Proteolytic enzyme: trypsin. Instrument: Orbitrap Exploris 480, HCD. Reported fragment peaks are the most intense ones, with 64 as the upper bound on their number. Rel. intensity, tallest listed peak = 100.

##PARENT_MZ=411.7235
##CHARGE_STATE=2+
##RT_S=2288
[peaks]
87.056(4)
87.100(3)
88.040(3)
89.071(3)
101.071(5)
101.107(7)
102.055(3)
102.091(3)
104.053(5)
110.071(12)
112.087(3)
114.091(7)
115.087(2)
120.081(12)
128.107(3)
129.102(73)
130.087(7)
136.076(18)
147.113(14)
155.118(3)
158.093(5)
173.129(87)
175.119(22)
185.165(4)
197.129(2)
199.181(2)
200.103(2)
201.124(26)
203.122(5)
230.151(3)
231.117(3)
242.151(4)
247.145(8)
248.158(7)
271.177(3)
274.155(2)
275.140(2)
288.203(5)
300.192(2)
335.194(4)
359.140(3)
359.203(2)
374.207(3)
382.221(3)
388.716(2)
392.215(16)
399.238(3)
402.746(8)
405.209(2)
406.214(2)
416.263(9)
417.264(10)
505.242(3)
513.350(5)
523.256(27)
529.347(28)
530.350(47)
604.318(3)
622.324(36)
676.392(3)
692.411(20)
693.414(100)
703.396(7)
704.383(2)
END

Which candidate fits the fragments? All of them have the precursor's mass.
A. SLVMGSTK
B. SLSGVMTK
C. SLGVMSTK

A = SLVMGSTK.

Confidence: 99%
Matched peaks: 101.107 -> Imm-K; 104.053 -> Imm-M; 129.102 -> y1-H2O; 130.087 -> y1-NH3; 147.113 -> y1; 173.129 -> a2; 201.124 -> b2; 230.151 -> y2-H2O; 248.158 -> y2; 300.192 -> b3; 335.194 -> y3; 359.203 -> y7-H2O++; 374.207 -> y4-H2O; 392.215 -> y4; 505.242 -> y5-H2O; 523.256 -> y5; 604.318 -> y6-H2O; 622.324 -> y6